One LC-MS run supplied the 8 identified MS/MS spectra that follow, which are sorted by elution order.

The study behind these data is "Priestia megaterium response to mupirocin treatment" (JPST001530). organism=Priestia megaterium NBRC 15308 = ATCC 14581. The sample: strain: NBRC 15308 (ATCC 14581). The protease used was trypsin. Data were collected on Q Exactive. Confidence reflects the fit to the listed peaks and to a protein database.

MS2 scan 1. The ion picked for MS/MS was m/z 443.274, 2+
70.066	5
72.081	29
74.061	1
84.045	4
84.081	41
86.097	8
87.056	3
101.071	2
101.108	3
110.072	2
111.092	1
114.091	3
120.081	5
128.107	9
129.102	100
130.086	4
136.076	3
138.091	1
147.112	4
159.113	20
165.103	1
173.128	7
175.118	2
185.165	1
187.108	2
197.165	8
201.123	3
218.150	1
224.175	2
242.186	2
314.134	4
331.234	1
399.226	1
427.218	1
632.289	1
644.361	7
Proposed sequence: KIPTDIAK (prob. 90%)
Explained intensity: 62%; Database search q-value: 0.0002; Protein: Glucokinase (glcK, A0A0B6AI52); Measured neutral mass: 884.533 Da
Fragment annotation: {"147.112": "y1 +K", "218.150": "y2 +A", "331.234": "y3 +I", "644.361": "y6 +PTD", "242.186": "b2 +KI", "129.102": "y1-H2O", "130.086": "y1-NH3", "201.123": "y2-NH3", "224.175": "b2-H2O", "101.108": "a1", "70.066": "imm(P)", "74.061": "imm(T)", "84.081": "imm(K-NH3)", "86.097": "imm(L/I)"}

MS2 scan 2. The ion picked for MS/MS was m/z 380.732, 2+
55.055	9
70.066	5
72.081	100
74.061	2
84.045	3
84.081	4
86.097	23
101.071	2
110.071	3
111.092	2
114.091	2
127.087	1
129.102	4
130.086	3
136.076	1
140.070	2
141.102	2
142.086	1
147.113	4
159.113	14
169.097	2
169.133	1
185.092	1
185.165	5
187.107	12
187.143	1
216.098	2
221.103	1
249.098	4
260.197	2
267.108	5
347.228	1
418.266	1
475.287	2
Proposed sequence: VSVSQLK (prob. 95%)
Explained intensity: 77%; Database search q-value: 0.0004; Measured neutral mass: 759.449 Da
Fragment annotation: {"147.113": "y1 +K", "260.197": "y2 +L", "475.287": "y4 +SQ", "187.107": "b2 +VS", "129.102": "y1-H2O", "130.086": "y1-NH3", "169.097": "b2-H2O", "159.113": "a2", "216.098": "SQ internal", "72.081": "imm(V)", "84.045": "imm(Q-NH3)", "84.081": "imm(K-NH3)", "86.097": "imm(L/I)", "101.071": "imm(Q)"}

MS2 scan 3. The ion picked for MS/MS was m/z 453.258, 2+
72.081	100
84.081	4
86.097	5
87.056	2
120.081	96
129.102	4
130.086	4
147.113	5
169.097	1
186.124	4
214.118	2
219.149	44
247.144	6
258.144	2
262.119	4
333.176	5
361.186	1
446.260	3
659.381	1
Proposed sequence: VFNVLGEK (prob. 99%)
Explained intensity: 99%; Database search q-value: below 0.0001; Protein: ATP synthase subunit beta (atpD, A0A0B6ASD8); Measured neutral mass: 904.501 Da
Fragment annotation: {"147.113": "y1 +K", "333.176": "y3 +GE", "446.260": "y4 +L", "247.144": "b2 +VF", "361.186": "b3 +N", "129.102": "y1-H2O", "130.086": "y1-NH3", "258.144": "y2-H2O", "219.149": "a2", "186.124": "NV-CO internal", "214.118": "NV internal", "262.119": "FN internal", "72.081": "imm(V)", "84.081": "imm(K-NH3)", "86.097": "imm(L/I)", "87.056": "imm(N)", "120.081": "imm(F)"}

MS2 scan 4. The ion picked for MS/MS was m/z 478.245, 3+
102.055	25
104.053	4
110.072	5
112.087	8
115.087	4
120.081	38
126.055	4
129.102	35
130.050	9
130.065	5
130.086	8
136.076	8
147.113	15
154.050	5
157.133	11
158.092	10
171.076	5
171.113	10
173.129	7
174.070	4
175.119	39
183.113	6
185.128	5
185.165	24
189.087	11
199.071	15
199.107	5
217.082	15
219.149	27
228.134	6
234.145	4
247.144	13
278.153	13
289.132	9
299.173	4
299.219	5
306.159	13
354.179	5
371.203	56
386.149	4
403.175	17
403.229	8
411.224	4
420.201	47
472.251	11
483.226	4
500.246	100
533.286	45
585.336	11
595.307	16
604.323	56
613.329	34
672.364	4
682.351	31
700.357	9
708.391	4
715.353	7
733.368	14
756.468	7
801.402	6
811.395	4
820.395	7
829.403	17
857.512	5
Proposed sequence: RVDELSEALNMR (prob. 99%)
Explained intensity: 71%; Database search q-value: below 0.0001; Protein: DEAD-box ATP-dependent RNA helicase CshA (cshA, A0A0B6AW52); Measured neutral mass: 1431.713 Da
Fragment annotation: {"175.119": "y1 +R", "306.159": "y2 +M", "420.201": "y3 +N", "533.286": "y4 +L", "604.323": "y5 +A", "733.368": "y6 +E", "820.395": "y7 +S", "371.203": "b3 +RVD", "500.246": "b4 +E", "613.329": "b5 +L", "700.357": "b6 +S", "829.403": "b7 +E", "158.092": "y1-NH3", "289.132": "y2-NH3", "403.175": "y3-NH3", "715.353": "y6-H2O", "120.081": "b2-NH3²⁺", "354.179": "b3-NH3", "682.351": "b6-H2O", "811.395": "b7-H2O", "472.251": "a4", "585.336": "a5", "672.364": "a6", "157.133": "AL-CO internal", "185.128": "AL internal", "189.087": "SE-CO internal", "199.071": "SE-H2O internal", "217.082": "SE internal", "228.134": "LN internal", "299.173": "ALN internal", "102.055": "imm(E)", "104.053": "imm(M)", "112.087": "imm(R-NH3)"}

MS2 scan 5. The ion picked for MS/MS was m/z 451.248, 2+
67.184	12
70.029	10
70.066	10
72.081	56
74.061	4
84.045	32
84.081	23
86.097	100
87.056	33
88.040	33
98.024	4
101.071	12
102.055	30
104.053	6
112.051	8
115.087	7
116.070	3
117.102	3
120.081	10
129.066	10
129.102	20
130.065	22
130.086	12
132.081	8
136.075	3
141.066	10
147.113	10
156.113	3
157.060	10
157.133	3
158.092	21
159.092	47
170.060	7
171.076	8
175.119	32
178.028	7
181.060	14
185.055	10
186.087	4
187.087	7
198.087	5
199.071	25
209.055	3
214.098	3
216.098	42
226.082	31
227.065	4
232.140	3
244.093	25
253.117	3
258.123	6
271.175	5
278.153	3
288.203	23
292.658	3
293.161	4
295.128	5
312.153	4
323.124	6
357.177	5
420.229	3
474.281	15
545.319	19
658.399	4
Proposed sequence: NELAWIR (prob. 99%)
Explained intensity: 52%; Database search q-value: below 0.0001; Measured neutral mass: 900.481 Da
Fragment annotation: {"175.119": "y1 +R", "288.203": "y2 +I", "474.281": "y3 +W", "545.319": "y4 +A", "658.399": "y5 +L", "244.093": "b2 +NE", "357.177": "b3 +L", "158.092": "y1-NH3", "271.175": "y2-NH3", "226.082": "b2-H2O", "227.065": "b2-NH3", "87.056": "a1", "216.098": "a2", "258.123": "AW internal", "84.045": "imm(E-H2O)", "86.097": "imm(L/I)", "102.055": "imm(E)", "159.092": "imm(W)"}

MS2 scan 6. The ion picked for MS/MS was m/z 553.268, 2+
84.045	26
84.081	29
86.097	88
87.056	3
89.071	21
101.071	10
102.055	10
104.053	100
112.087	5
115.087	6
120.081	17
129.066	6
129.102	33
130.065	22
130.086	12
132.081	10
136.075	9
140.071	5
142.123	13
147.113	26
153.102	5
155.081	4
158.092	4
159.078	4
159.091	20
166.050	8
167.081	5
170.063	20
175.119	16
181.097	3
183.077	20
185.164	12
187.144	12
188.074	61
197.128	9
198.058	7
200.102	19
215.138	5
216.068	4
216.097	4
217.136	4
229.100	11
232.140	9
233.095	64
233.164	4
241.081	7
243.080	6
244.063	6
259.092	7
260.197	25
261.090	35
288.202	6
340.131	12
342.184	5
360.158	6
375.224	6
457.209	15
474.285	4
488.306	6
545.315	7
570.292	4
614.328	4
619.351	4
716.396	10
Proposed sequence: MEEPMLDLK (prob. 99%)
Explained intensity: 53%; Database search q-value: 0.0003; Protein: Drug resistance MFS transporter, drug:H+ antiporter-2 family protein (BG04_622, A0A0B6AGL8); Measured neutral mass: 1104.521 Da
Fragment annotation: {"147.113": "y1 +K", "260.197": "y2 +L", "375.224": "y3 +D", "488.306": "y4 +L", "619.351": "y5 +M", "716.396": "y6 +P", "261.090": "b2 +ME", "129.102": "y1-H2O", "130.086": "y1-NH3", "243.080": "b2-H2O", "233.095": "a2", "342.184": "PML internal", "360.158": "MLD internal", "457.209": "PMLD internal", "570.292": "PMLDL internal", "84.045": "imm(E-H2O)", "84.081": "imm(K-NH3)", "86.097": "imm(L/I)", "102.055": "imm(E)", "104.053": "imm(M)"}

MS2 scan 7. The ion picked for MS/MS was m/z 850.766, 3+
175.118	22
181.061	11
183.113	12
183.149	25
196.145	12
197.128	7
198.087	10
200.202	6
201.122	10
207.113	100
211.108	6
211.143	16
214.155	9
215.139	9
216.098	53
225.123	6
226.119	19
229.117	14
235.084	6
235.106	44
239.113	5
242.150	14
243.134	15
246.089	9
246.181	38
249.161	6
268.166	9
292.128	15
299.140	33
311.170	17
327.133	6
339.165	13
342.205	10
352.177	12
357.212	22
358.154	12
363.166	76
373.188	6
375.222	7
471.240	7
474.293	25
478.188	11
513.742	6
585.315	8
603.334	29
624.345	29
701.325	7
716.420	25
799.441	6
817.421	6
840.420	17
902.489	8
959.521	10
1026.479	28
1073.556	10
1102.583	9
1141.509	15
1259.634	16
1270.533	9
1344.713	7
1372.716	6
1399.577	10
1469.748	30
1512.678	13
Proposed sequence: AYQISQFDKPIGENGWIEVEVK (prob. 99%)
Explained intensity: 66%; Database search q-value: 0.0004; Protein: Aspartyl/glutamyl-tRNA(Asn/Gln) amidotransferase subunit B (gatB, A0A0B6AYD2); Measured neutral mass: 2549.276 Da
Fragment annotation: {"246.181": "y2 +VK", "375.222": "y3 +E", "474.293": "y4 +V", "603.334": "y5 +E", "716.420": "y6 +I", "902.489": "y7 +W", "959.521": "y8 +G", "1073.556": "y9 +N", "1259.634": "y11 +GE", "1372.716": "y12 +I", "1469.748": "y13 +P", "799.441": "y14²⁺ +K", "235.106": "b2 +AY", "363.166": "b3 +Q", "357.212": "y3-H2O", "585.315": "y5-H2O", "207.113": "a2", "183.113": "IS-H2O internal", "183.149": "PI-CO internal", "198.087": "SQ-H2O internal", "201.122": "IS internal", "211.108": "EV-H2O internal", "211.143": "PI internal", "214.155": "QI-CO internal", "215.139": "IE-CO internal", "216.098": "SQ internal", "225.123": "IE-H2O internal", "229.117": "EV internal", "242.150": "QI internal", "243.134": "IE internal", "268.166": "PIG internal", "292.128": "YQ internal", "342.205": "IEV internal", "358.154": "NGW internal"}

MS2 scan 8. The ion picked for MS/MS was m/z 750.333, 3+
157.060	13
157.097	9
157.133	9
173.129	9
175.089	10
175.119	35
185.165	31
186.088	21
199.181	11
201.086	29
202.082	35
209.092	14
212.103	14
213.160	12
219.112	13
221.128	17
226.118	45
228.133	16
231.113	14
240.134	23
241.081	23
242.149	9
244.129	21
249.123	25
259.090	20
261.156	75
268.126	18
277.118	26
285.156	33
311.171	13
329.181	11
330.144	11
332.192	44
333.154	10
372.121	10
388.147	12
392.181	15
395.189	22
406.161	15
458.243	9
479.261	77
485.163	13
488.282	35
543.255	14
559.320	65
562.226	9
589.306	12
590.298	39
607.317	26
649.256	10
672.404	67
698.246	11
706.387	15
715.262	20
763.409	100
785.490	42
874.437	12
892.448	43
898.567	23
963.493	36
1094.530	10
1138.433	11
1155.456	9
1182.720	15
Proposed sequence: SNADNFTFEEMAEGVQFANK (prob. 99%)
Explained intensity: 55%; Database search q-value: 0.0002; Protein: Peptidase U32 family protein (BG04_1596, A0A0B6AL13); Measured neutral mass: 2247.977 Da
Fragment annotation: {"261.156": "y2 +NK", "332.192": "y3 +A", "479.261": "y4 +F", "240.134": "y4²⁺", "607.317": "y5 +Q", "706.387": "y6 +V", "763.409": "y7 +G", "892.448": "y8 +E", "963.493": "y9 +A", "1094.530": "y10 +M", "202.082": "b2 +SN", "388.147": "b4 +AD", "649.256": "b6 +NF", "1155.456": "b10", "244.129": "y2-NH3", "590.298": "y5-NH3", "874.437": "y8-H2O", "485.163": "b5-NH3", "1138.433": "b10-NH3", "157.097": "GV internal", "186.088": "NA internal", "201.086": "AE internal", "219.112": "FA internal", "221.128": "FT-CO internal", "228.133": "VQ internal", "231.113": "FT-H2O internal", "249.123": "FT internal", "277.118": "FE internal", "285.156": "GVQ internal", "333.154": "FAN internal", "406.161": "FEE internal"}